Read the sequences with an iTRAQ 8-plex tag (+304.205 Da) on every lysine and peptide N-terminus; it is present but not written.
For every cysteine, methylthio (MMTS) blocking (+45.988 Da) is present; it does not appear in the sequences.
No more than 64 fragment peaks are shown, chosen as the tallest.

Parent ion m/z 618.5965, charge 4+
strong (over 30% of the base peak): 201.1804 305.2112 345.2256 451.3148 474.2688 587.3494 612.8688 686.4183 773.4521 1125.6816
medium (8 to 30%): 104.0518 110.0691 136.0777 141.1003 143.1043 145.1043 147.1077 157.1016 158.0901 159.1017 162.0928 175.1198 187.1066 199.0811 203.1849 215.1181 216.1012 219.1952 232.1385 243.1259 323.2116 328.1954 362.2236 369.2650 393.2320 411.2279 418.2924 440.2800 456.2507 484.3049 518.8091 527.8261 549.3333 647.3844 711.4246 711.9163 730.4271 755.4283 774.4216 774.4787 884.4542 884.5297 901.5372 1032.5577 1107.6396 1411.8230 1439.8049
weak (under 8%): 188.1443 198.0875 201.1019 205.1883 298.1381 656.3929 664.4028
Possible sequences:
* KTESAVSQMQSVIELGR, probability 0.99
Mods: only the fixed ones | Calculated monoisotopic mass: 2470.3675 Da | Precursor mass error: -4.3 ppm | Intensity explained: 55% | Bonds covered: 14 of 16 | From protein: Isoleucine--tRNA ligase, cytoplasmic (IARS1, P41252) | Location: 817-833 | Species: Homo sapiens | Precursor neutral mass: 2470.357 Da | Order taken from the database: T2-E3, M9-Q10
Peak labels: 104.05 is imm. M; 158.09 is y1-NH3; 175.12 is y1; 187.11 is VS internal; 215.12 is y2-NH3; 232.14 is y2; 305.21 is tag ion; 328.20 is y3-NH3; 345.23 is y3; 369.27 is b1++; 456.25 is y4-H2O; 474.27 is y4; 484.30 is b3++; 518.81 is b4-H2O++; 527.83 is b4++; 587.35 is y5; 612.87 is b6++; 647.38 is b7-H2O++; 656.39 is b7++; 686.42 is y6; 711.42 is b8-H2O++; 711.92 is b8-NH3++; 755.43 is y7-H2O; 773.45 is y7; 1032.56 is y9; 1125.68 is b5; 1439.80 is b8

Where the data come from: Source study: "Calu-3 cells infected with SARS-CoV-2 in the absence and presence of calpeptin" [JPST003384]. The sample was sourced from Homo sapiens. Sample conditions: strain: Calu-3; material: cells. Proteins were digested with trypsin. Instrument of acquisition: TripleTOF 5600.